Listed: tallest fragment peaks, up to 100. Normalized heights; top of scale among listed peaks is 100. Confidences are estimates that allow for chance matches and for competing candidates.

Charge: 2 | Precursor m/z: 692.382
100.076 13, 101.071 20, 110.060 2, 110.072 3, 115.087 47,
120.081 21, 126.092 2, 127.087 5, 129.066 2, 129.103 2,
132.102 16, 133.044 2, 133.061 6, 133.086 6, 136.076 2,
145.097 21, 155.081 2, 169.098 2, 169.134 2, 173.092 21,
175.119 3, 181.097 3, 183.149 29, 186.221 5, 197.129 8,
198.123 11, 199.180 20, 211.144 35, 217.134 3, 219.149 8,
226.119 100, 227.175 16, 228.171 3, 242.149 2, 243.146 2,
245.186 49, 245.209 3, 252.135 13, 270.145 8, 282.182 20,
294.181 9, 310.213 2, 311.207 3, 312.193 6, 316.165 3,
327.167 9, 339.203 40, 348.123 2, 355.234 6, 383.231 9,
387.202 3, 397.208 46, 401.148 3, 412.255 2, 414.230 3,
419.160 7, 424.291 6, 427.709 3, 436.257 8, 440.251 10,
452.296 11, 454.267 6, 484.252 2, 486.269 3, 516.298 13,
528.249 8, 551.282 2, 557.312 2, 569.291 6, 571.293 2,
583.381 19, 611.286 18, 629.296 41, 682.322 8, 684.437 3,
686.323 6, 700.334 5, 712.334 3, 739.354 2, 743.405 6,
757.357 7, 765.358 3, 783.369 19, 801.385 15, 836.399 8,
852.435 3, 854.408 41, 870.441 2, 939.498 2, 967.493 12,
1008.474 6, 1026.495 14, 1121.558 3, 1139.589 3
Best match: ATPLADMTPQLLL
Estimated probability: 99%
PTMs: none; Explained intensity: 49%; Cleavages seen: 10 of 12; Protein match: Talin rod domain-containing protein 1 (TLNRD1, Q9H1K6); Location: 169-181; Precursor neutral mass: 1382.749 Da; Peptide ends: one end was not made by the enzyme; Residues whose order the peaks leave open: A1-T2, P9-Q10
Marked peaks:
101.071	imm. Q
132.102	y1
145.097	a2
155.081	b2-H2O
173.092	b2
227.175	y2-H2O
242.149	a3
245.186	y2
252.135	b3-H2O
270.145	b3
282.182	PLA internal
294.181	TPL-H2O internal
312.193	TPL internal
327.167	TPQ internal
339.203	PQL internal
348.123	DMT internal
355.234	a4
383.231	b4
397.208	PLAD internal
419.160	ADMT internal
436.257	b5-H2O
440.251	TPQL internal
454.267	b5
528.249	PLADM internal
551.282	b6-H2O
569.291	b6
583.381	y5
629.296	PLADMT internal
682.322	b7-H2O
684.437	y6
700.334	b7
783.369	b8-H2O
801.385	b8
1008.474	b10-H2O
1026.495	b10
1121.558	b11-H2O
1139.589	b11

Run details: The sample was obtained from Homo sapiens. Sample conditions: strain: HEK293T; material: cell lysate; genotype: transient expression of GFP-TLNRD1; treatment: GFP-TLNRD1 bait; medium: DMEM with 10% fetal bovine serum; extract: GFP-Trap pulldown. Proteins were subjected to digestion with trypsin. Instrument and fragmentation method: Orbitrap Fusion Lumos, HCD.